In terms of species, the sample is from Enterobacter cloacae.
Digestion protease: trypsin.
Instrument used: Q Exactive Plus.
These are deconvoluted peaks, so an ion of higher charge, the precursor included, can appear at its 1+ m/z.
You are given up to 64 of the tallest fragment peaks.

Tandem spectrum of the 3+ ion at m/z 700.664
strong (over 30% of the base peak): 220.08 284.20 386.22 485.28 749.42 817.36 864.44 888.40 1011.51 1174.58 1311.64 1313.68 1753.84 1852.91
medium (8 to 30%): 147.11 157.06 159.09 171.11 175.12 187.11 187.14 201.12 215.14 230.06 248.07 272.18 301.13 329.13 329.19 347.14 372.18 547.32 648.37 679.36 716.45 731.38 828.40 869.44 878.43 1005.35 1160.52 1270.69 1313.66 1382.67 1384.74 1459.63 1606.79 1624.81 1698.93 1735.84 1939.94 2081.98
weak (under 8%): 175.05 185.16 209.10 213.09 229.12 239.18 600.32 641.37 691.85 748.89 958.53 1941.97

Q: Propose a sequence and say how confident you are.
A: C[+57.0215]SVEELAHYFDTTGTTIR (prob. 99%)

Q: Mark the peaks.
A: 175.12: y1, 547.32: y5, 648.37: y6, 749.42: y7, 864.44: y8, 1011.51: y9, 1174.58: y10, 1311.64: y11, 1382.67: y12, 1624.81: y14, 1753.84: y15, 1852.91: y16, 1939.94: y17, 248.07: b2, 347.14: b3, 1606.79: y14-H2O, 1735.84: y15-H2O, 230.06: b2-H2O, 329.13: b3-H2O, 220.08: a2, 187.11: int. SV, 187.14: int. TI-CO, 201.12: int. VE-CO, 209.10: int. AH, 215.14: int. TI, 229.12: int. VE, 301.13: int. HY, 372.18: int. EEL

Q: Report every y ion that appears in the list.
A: y1, y5, y6, y7, y8, y9, y10, y11, y12, y14, y15, y16 and y17.

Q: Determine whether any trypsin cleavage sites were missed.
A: No missed cleavages.